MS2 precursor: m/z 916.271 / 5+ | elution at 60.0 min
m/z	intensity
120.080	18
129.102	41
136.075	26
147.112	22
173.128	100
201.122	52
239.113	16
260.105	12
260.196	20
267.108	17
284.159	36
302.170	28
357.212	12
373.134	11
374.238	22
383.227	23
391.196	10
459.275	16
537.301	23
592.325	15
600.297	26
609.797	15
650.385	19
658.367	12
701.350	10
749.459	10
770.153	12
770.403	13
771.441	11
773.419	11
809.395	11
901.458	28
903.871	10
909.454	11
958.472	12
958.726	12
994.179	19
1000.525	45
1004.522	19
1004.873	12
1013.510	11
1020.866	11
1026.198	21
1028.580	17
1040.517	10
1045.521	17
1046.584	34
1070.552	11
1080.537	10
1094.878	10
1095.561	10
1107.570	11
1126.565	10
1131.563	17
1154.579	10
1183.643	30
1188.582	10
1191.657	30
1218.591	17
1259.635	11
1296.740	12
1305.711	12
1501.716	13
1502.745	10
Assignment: TVTVKEDQVMQQNPPKFDKIEDMAM[Oxidation]LTFLHEPAVLYNLK (prob. 50%); TVTVKEDQVMQQNPPKFDKIEDM[Oxidation]AMLTFLHEPAVLYNLK (prob. 45%)
From protein: Myosin-7 (MYH7, P12883)
Protein positions: 68-106
Measured neutral mass: 4576.319 Da
Ions assigned (best match):
120.080	18	F immonium
129.102	41	y1-H2O+
136.075	26	Y immonium
147.112	22	y1+
173.128	100	a2+
201.122	52	b2+
239.113	16	int. HE-CO
260.105	12	int. MQ
260.196	20	y2+
267.108	17	int. HE
284.159	36	b3-H2O+
302.170	28	b3+
357.212	12	y3-NH3+
373.134	11	int. EDQ
374.238	22	y3+
383.227	23	b4-H2O+
391.196	10	int. KFD
459.275	16	y8++
537.301	23	y4+
592.325	15	y10++
600.297	26	?
609.797	15	?
650.385	19	y5+
658.367	12	?
701.350	10	?
749.459	10	y6+
770.153	12	?
770.403	13	?
771.441	11	?
773.419	11	?
809.395	11	?
901.458	28	b8+
903.871	10	?
909.454	11	?
958.472	12	?
958.726	12	?
994.179	19	?
1000.525	45	b9+
1004.522	19	?
1004.873	12	?
1013.510	11	?
1020.866	11	?
1026.198	21	y26+++
1028.580	17	y9-H2O+
1040.517	10	?
1045.521	17	?
1046.584	34	y9+
1070.552	11	?
1080.537	10	?
1094.878	10	?
1095.561	10	?
1107.570	11	b19++
1126.565	10	?
1131.563	17	b10+
1154.579	10	?
1183.643	30	y10+
1188.582	10	?
1191.657	30	?
1218.591	17	?
1259.635	11	b11+
1296.740	12	?
1305.711	12	?
1501.716	13	b13+
1502.745	10	?

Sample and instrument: The sample under study is from Homo sapiens. Recorded for this sample: clinical group: histologically normal; time: fetal; material: heart; extract: basic reversed-phase peptide fractionation; method: basic reversed-phase fractionation, LTQ Orbitrap Elite; fraction: 17. The proteins had been digested by trypsin. Method used for fragmentation: HCD.